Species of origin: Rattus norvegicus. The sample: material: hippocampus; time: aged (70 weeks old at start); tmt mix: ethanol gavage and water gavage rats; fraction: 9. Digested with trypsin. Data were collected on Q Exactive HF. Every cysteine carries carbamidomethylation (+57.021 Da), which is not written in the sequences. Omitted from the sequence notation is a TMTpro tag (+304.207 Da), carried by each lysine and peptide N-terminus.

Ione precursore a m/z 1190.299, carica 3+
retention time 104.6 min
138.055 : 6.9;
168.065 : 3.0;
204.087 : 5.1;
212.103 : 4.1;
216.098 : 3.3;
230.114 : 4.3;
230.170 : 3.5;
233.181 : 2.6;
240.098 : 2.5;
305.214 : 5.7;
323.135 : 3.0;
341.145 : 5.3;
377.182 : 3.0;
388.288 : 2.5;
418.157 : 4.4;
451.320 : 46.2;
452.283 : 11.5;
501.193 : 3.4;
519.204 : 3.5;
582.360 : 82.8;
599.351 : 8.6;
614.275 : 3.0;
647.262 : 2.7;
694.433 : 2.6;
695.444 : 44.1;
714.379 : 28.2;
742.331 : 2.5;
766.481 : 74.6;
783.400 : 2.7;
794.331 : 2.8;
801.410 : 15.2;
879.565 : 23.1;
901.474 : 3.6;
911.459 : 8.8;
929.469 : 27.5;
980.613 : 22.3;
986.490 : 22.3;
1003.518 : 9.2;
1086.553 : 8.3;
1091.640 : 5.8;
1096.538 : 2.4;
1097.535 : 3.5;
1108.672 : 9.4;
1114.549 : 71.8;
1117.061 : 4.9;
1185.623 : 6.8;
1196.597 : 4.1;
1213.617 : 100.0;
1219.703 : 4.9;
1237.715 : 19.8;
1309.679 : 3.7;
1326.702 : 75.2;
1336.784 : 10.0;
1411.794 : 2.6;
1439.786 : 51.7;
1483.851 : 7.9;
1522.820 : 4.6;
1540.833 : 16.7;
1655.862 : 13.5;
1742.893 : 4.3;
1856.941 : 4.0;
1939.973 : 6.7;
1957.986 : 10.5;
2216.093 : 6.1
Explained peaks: 451.320: y1 +K, 582.360: y2 +M, 695.444: y3 +I, 766.481: y4 +A, 879.565: y5 +I, 980.613: y6 +T, 1108.672: y7 +Q, 1237.715: y8 +E, 1336.784: y9 +V, 1483.851: y10 +F, 452.283: b1 +F, 599.351: b2 +F, 714.379: b3 +D, 801.410: b4 +S, 929.469: b5 +Q, 986.490: b6 +G, 1114.549: b7 +Q, 1213.617: b8 +V, 1326.702: b9 +L, 1439.786: b10 +L, 1540.833: b11 +T, 1655.862: b12 +D, 1742.893: b13 +S, 1856.941: b14 +N, 1957.986: b15 +T, 1091.640: y7-NH3, 1219.703: y8-H2O, 783.400: b4-H2O, 911.459: b5-H2O, 1096.538: b7-H2O, 1196.597: b8-NH3, 1309.679: b9-NH3, 1522.820: b11-H2O, 1939.973: b15-H2O, 2216.093: b17-NH3, 901.474: a5, 1086.553: a7, 1185.623: a8, 1411.794: a10, 212.103: internal-TQ-H2O, 216.098: internal-SQ, 230.114: internal-TQ, 377.182: internal-TQF, 418.157: internal-TDSN, 305.214: cleaved tag
Interpretation: FFDSQGQVLLTDSNTQFVEQTIAIMK
Assignment confidence: 0.99
Formula: C148[13C]14H256N34[15N]4O49S
Theoretical neutral mass: 3567.8780 Da
Intensity explained: 93%
Bond coverage: 25 of 25
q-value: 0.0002
Source protein: Neurofibromin (Nf1, P97526)
Residues: 946-971
Neutral mass: 3567.875 Da
Residues whose order the peaks leave open: none